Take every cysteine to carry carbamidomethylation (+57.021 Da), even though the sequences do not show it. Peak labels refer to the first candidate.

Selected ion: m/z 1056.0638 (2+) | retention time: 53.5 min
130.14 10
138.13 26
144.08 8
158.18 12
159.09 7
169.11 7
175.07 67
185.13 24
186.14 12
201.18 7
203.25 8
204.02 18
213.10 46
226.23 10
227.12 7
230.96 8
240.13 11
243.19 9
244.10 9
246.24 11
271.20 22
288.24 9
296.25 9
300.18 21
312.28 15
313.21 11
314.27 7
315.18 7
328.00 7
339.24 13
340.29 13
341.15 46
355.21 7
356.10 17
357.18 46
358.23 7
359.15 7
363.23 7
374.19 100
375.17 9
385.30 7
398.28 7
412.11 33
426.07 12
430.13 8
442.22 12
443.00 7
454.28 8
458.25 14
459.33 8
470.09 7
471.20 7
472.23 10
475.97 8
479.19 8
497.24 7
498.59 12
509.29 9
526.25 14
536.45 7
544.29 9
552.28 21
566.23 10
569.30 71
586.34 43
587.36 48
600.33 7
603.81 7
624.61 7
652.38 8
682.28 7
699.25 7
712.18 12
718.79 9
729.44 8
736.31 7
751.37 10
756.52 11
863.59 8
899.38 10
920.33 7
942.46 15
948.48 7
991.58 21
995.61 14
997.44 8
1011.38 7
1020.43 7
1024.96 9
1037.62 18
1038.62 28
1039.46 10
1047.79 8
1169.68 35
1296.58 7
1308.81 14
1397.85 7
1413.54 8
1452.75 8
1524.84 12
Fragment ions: 569.30 -> y5-H2O | 175.07 -> y1 | 587.36 -> y5 | 213.10 -> b2 | 1169.68 -> y10 | 185.13 -> a2 | 271.20 -> y2-NH3 | 942.46 -> b9 | 312.28 -> b3 | 458.25 -> y4 | 1524.84 -> b14 | 472.23 -> a5 | 288.24 -> y2 | 1296.58 -> b12
Ranking:
- VLVMGATNRPQELDEAVLR (0.99)
Bonds covered: 8 of 18; Protein: Spastin (SPAST, Q9UBP0); Taxon: Homo sapiens; Measured neutral mass: 2110.113 Da

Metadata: The biological material was derived from Homo sapiens. Conditions of this sample: run type: fraction series; strain: HCCLM3; material: cultured cells; health: hepatocellular carcinoma; medium: DMEM with 10% fetal bovine serum; extract: whole-cell lysate tryptic peptides, high-pH reversed-phase fractionated; fraction: 5. Proteolytic enzyme: trypsin. Instrument used: Q Exactive HF. Fragmentation used: HCD. The fragment scans are low resolution (about ±0.5 m/z).